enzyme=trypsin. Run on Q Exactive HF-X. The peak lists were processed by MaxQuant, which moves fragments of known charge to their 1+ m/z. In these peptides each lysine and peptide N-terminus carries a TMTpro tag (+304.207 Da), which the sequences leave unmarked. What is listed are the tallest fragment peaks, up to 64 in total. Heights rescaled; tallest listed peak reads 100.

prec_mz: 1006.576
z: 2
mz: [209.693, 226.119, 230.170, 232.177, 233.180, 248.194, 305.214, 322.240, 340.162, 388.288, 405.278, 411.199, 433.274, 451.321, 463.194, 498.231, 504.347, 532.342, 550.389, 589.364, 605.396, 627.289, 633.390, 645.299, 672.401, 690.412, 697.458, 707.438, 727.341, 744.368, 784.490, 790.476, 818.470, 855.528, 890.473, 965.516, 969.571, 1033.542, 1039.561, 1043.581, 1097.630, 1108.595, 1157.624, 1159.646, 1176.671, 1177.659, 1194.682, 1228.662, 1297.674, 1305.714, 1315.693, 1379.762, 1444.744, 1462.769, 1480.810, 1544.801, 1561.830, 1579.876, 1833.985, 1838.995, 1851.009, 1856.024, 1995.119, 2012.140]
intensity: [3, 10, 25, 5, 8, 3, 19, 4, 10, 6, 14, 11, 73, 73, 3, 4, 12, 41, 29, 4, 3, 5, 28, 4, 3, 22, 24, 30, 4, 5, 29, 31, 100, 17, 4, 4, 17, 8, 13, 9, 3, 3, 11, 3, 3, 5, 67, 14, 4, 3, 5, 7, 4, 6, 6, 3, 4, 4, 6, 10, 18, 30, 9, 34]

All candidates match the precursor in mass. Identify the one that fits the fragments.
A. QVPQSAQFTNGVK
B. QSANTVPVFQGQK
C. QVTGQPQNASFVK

Candidate C: QVTGQPQNASFVK.

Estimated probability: 99%
Fragment matches: int(QP) 226.119, cleaved tag 305.214, int(PQN) 340.162, a1 405.278, int(GQPQ) 411.199, b1 433.274, y1 451.321, int(PQNAS) 498.231, a2 504.347, b2 532.342, y2 550.389, a3 605.396, b3 633.390, int(PQNASF) 645.299, b4-H2O 672.401, b4 690.412, y3 697.458, y4 784.490, a5 790.476, b5 818.470, y5 855.528, y6 969.571, b7 1043.581, y7 1097.630, b8 1157.624, y8-H2O 1176.671, y8-NH3 1177.659, y8 1194.682, b9 1228.662, b10-H2O 1297.674, y9-NH3 1305.714, b10 1315.693, y10 1379.762, b11-H2O 1444.744, b11 1462.769, y11 1480.810, b12-NH3 1544.801, b12 1561.830, y12 1579.876, precursor 2012.140